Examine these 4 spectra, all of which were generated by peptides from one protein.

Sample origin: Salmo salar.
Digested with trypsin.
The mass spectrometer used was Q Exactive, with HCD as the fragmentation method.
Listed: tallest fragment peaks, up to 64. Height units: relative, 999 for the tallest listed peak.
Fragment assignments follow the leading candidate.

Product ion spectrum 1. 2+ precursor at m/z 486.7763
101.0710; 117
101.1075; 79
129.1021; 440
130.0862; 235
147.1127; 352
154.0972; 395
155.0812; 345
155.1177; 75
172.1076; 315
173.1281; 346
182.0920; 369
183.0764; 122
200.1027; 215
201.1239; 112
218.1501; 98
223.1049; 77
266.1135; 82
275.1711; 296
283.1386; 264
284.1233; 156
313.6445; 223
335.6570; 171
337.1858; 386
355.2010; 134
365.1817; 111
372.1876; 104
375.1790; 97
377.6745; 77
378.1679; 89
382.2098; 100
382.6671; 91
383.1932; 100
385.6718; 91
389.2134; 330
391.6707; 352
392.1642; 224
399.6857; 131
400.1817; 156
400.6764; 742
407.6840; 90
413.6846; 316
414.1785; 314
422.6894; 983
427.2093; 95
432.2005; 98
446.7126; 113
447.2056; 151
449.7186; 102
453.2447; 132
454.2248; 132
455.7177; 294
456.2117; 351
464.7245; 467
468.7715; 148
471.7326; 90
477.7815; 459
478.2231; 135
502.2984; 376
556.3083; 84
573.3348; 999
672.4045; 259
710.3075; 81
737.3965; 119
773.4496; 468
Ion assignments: y1 +K 147.1127 | y2 +A 218.1501 | y3 +G 275.1711 | y4 +N 389.2134 | y5 +L 502.2984 | y6 +A 573.3348 | y7 +V 672.4045 | y8 +T 773.4496 | b2 +QA 200.1027 | y1-H2O 129.1021 | y1-NH3 130.0862 | y2-NH3 201.1239 | y4-NH3 372.1876 | y6-NH3 556.3083 | b2-H2O 182.0920 | b2-NH3 183.0764 | b3-H2O 283.1386 | b3-NH3 284.1233 | b4-H2O 382.2098 | b4-NH3 383.1932 | b5-H2O 453.2447 | b5-NH3 454.2248 | b8-H2O 737.3965 | a1 101.0710 | a2 172.1076 | imm. K 101.1075
Leading candidate: QATVALNGAK (firm, 99%)

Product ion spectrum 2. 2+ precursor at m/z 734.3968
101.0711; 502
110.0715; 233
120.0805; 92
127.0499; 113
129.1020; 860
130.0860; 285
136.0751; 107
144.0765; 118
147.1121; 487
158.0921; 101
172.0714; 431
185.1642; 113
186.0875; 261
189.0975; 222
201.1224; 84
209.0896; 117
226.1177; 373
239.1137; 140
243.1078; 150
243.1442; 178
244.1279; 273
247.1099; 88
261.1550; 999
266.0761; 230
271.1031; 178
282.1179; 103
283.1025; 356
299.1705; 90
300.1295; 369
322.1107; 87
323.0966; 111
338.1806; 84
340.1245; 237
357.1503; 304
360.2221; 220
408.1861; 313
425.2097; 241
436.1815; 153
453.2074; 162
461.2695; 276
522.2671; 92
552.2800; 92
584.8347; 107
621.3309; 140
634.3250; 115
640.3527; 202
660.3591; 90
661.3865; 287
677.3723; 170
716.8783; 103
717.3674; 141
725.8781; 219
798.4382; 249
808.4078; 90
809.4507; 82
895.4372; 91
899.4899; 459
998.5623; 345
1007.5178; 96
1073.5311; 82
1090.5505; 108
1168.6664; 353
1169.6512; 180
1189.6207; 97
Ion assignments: y1 +K 147.1121 | y2 +N 261.1550 | y3 +V 360.2221 | y4 +T 461.2695 | y6 +SL 661.3865 | y7 +H 798.4382 | y8 +T 899.4899 | y9 +V 998.5623 | y11 +GL 1168.6664 | y11 2+ 584.8347 | y13 2+ +GQ 677.3723 | b2 +NG 172.0714 | b3 +Q 300.1295 | b4 +G 357.1503 | b10 1007.5178 | y1-H2O 129.1020 | y1-NH3 130.0860 | y2-H2O 243.1442 | y2-NH3 244.1279 | y12-NH3 2+ 640.3527 | b3-H2O 282.1179 | b3-NH3 283.1025 | b4-NH3 340.1245 | b5-NH3 453.2074 | b6-NH3 552.2800 | b11-H2O 1090.5505 | b12-H2O 1189.6207 | a2 144.0765 | p-NH3 2+ 725.8781 | internal-GQ-CO 158.0921 | internal-GQ 186.0875 | internal-VT 201.1224 | internal-TH 239.1137 | internal-GQG 243.1078 | internal-QGL 299.1705 | internal-VTH 338.1806 | internal-VTHS 425.2097 | imm. Q 101.0711 | imm. H 110.0715
Leading candidate: NGQGLVTHSLTVNK (firm, 99%)

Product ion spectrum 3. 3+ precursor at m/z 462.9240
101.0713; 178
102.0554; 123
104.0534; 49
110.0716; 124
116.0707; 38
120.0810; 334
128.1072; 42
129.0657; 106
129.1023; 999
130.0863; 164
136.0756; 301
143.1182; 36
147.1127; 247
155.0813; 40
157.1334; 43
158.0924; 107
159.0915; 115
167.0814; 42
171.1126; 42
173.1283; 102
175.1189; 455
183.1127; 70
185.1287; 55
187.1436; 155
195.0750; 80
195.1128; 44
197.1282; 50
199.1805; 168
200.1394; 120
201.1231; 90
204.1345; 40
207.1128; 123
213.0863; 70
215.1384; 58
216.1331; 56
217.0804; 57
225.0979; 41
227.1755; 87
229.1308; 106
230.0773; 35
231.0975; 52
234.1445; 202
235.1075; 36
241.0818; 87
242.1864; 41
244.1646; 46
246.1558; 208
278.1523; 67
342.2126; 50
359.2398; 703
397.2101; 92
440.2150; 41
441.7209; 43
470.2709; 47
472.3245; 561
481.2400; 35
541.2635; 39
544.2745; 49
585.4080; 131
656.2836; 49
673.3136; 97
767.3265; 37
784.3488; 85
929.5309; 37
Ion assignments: y1 +R 175.1189 | y2 +A 246.1558 | y3 +L 359.2398 | y4 +I 472.3245 | y5 +L 585.4080 | y1-NH3 158.0924 | y2-NH3 229.1308 | y3-NH3 342.2126 | b2-H2O 241.0818 | b4-H2O 440.2150 | b5-H2O 541.2635 | b6-H2O 656.2836 | b7-H2O 784.3488 | a1 102.0554 | a2 231.0975 | imm. Q 101.0713
Leading candidate: EEAKTDQLILAR (firm, 99%)

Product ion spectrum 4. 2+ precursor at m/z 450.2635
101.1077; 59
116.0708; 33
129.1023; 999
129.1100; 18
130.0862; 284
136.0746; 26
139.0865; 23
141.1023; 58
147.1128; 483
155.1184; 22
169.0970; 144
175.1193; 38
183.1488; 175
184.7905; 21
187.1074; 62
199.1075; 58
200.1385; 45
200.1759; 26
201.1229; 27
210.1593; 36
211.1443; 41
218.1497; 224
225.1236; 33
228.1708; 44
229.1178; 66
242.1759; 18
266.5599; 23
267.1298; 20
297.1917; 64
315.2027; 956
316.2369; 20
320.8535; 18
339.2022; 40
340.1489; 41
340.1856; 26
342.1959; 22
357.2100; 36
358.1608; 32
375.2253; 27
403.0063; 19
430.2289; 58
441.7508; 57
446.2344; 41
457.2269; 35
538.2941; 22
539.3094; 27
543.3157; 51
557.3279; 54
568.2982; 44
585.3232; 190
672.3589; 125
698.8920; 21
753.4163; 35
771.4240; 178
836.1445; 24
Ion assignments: y1 +K 147.1128 | y2 +A 218.1497 | y3 +P 315.2027 | y4 +D 430.2289 | y5 +L 543.3157 | y6 +E 672.3589 | y7 +V 771.4240 | b2 +KV 228.1708 | b3 +E 357.2100 | b5 +LD 585.3232 | b7 +PA 753.4163 | y1-H2O 129.1023 | y1-NH3 130.0862 | y2-H2O 200.1385 | y2-NH3 201.1229 | y3-H2O 297.1917 | b2-H2O 210.1593 | b2-NH3 211.1443 | b3-H2O 339.2022 | b3-NH3 340.1856 | b5-NH3 568.2982 | a1 101.1077 | a2 200.1759 | a5 557.3279 | p-NH3 2+ 441.7508 | internal-PA-CO 141.1023 | internal-PA 169.0970 | internal-VE 229.1178 | internal-ELD-H2O 340.1489 | internal-ELD 358.1608 | internal-VELD 457.2269
Leading candidate: KVELDPAK (firm, 99%)

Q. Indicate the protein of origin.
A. Complement C3 isoform X1 (LOC106564830, A0A1S3L7F1).